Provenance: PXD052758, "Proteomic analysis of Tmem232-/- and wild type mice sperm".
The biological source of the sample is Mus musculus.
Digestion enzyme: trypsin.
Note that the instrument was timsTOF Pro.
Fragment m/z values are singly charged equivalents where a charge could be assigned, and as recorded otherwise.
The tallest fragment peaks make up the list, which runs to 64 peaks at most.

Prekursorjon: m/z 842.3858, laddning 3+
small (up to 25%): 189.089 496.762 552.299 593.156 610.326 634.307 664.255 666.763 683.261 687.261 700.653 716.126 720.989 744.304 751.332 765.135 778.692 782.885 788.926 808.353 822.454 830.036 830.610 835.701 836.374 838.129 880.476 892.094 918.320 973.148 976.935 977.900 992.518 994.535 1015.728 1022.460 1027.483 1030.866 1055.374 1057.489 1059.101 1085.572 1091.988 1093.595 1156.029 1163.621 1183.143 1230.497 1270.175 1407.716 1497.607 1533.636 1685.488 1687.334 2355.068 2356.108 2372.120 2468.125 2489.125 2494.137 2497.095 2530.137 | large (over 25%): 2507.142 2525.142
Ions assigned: precursor 2525.142 | y(8) 992.518 | b(12) 1533.636 | y(8)(2+) 496.762 | precursor-H2O(3+) 836.374 | y(10)(2+) 610.326
Possible identities:
1. HNC(cam)SNM(ox)QRDFNLKEEMLTNK [60%]
Neutral mass: 2524.136 Da